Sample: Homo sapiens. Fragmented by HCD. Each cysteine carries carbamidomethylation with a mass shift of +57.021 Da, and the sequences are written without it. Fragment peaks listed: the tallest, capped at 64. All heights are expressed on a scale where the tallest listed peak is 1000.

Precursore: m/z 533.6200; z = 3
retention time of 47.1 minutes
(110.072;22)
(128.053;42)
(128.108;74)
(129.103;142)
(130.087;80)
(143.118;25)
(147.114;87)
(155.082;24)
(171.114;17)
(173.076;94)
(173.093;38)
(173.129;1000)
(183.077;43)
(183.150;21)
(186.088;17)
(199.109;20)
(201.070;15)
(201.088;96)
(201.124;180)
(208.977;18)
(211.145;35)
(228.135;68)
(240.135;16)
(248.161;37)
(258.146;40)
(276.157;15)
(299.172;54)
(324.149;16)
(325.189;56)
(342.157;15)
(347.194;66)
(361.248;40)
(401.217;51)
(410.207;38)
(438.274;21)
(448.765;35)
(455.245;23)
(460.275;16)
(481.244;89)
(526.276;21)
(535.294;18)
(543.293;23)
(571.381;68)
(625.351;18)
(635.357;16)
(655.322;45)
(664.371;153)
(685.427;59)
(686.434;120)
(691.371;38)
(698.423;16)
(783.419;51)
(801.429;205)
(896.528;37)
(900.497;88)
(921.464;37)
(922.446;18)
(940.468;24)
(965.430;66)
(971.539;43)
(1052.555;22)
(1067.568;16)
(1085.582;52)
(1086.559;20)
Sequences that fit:
1) TVEALNAVHGFIAEK (confidence 0.90)
Molecular formula: C72H115N19O22; Monoisotopic mass: 1597.8464 Da; Mass error: -5.1 ppm; Share of listed intensity explained: 67%; Cleavages seen: 11 of 14; Source protein: RNA-binding protein Nova-1 (NOVA1, P51513); Protein's organism: Homo sapiens; Order not shown by the fragments: T1-V2, A4-L5, G10-F11
Fragment annotation:
| m/z | ion |
|---|---|
| 173.129 | a2 |
| 801.429 | y7 |
| 201.124 | b2 |
| 664.371 | y6 |
| 129.103 | y1-H2O |
| 201.088 | EA internal |
| 900.497 | y8 |
| 147.114 | y1 |
| 130.087 | y1-NH3 |
| 228.135 | LN internal |
| 347.194 | y3 |
| 299.172 | ALN internal |
| 1085.582 | y10 |
| 401.217 | y7^2 |
| 783.419 | y7-H2O |
| 183.077 | EA-H2O internal |
| 971.539 | y9 |
| 258.146 | y2-H2O |
| 173.093 | EA-CO internal |
| 143.118 | AV-CO internal |
| 543.293 | y10^2 |
| 455.245 | HGFI internal |
| 110.072 | imm. H |
| 186.088 | NA internal |
| 171.114 | AV internal |
| 635.357 | y12^2 |
| 460.275 | y4 |
| 1067.568 | y10-H2O |
| 276.157 | y2 |
| 342.157 | HGF internal |